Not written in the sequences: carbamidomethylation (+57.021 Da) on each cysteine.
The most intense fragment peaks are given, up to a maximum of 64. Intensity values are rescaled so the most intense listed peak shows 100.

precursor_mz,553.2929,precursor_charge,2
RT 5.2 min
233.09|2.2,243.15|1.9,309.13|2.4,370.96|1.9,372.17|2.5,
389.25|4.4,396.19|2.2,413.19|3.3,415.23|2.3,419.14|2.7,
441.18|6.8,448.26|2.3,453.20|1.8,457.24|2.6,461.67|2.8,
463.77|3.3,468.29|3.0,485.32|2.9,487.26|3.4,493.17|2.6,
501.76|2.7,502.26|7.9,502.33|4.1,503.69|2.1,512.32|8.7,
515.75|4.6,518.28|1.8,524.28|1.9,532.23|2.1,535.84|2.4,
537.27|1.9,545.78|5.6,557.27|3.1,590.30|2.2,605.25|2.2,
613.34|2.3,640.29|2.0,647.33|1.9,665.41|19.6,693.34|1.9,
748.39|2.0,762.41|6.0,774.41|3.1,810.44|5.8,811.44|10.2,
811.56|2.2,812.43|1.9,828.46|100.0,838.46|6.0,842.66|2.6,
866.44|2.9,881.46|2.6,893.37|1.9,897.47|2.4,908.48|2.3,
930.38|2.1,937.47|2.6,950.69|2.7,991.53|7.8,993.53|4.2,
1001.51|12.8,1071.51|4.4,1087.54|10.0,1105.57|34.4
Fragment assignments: 389.25: y3 +NKK, 502.33: y4 +I, 665.41: y5 +Y, 828.46: y6 +Y, 991.53: y7 +Y, 441.18: b3 +NYY, 811.44: y6-NH3, 413.19: a3, 1105.57: precursor, 243.15: internal NK
Putative peptide: NYYYINKK
Conf.: 98%
Formula: C53H76N12O14; Monoisotopic mass: 1104.5604 Da; Explained intensity: 52%; Cleavages seen: 5 of 7

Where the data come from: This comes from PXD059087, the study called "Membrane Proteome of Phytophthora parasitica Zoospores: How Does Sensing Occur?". Sample: Phytophthora nicotianae. Sample details: material: zoospore flagella membrane fraction; time: zoospore stage; medium: V8 liquid medium, then 2% water agar for 7 days, zoospores released in water; extract: membrane-enriched (Mem-PER), SDS-PAGE gel band in-gel tryptic digest. Digestion was done with trypsin. What were the spectra measured on? timsTOF Pro.